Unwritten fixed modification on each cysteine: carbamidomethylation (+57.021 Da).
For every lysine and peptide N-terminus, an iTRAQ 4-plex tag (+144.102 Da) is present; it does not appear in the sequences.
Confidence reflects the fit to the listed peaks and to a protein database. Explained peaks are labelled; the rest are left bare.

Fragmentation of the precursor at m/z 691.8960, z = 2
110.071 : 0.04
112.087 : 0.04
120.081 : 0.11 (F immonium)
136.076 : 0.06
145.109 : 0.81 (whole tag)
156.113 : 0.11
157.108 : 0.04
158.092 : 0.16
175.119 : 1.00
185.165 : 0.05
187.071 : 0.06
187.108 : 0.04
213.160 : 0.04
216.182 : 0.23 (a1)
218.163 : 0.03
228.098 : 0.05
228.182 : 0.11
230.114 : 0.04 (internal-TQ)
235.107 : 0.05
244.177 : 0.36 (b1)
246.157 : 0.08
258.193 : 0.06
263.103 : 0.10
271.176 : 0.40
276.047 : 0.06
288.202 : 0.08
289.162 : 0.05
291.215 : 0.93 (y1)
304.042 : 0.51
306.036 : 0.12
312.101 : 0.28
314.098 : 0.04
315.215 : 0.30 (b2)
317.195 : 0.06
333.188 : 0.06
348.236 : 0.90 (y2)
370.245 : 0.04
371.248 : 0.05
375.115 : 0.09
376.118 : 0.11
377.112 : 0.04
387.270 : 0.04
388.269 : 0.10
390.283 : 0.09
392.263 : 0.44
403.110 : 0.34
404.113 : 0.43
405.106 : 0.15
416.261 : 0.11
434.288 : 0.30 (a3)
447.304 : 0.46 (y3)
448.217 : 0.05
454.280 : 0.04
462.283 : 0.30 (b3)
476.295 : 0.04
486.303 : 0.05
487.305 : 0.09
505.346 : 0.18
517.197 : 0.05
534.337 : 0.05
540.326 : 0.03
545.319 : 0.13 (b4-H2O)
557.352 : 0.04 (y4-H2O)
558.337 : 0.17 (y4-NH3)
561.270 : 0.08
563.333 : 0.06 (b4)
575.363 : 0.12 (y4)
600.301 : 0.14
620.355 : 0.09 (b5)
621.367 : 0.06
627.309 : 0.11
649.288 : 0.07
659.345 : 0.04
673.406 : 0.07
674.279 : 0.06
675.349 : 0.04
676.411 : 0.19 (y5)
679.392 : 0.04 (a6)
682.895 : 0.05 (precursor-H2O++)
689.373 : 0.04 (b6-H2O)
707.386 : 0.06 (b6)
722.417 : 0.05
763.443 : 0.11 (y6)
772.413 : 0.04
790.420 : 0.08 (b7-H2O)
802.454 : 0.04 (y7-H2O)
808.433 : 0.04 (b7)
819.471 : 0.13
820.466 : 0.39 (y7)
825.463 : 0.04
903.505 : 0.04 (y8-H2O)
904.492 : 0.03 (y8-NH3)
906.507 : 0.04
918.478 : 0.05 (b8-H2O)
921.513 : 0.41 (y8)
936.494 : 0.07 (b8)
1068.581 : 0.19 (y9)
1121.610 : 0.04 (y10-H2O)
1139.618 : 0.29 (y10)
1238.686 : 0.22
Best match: VAFTGSTQVGK [secure]
PTMs: only the fixed ones
Molecular formula: C56[13C]6H103N15[15N]2O18
Calculated monoisotopic mass: 1381.7809 Da
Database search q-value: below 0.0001
Protein: Aldehyde dehydrogenase 1A1 (Aldh1a1, P24549)
Order taken from the database: none

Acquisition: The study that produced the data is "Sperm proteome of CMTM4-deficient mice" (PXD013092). The material is from Mus musculus. Peptides were generated by digestion with trypsin. Instrument | Q Exactive.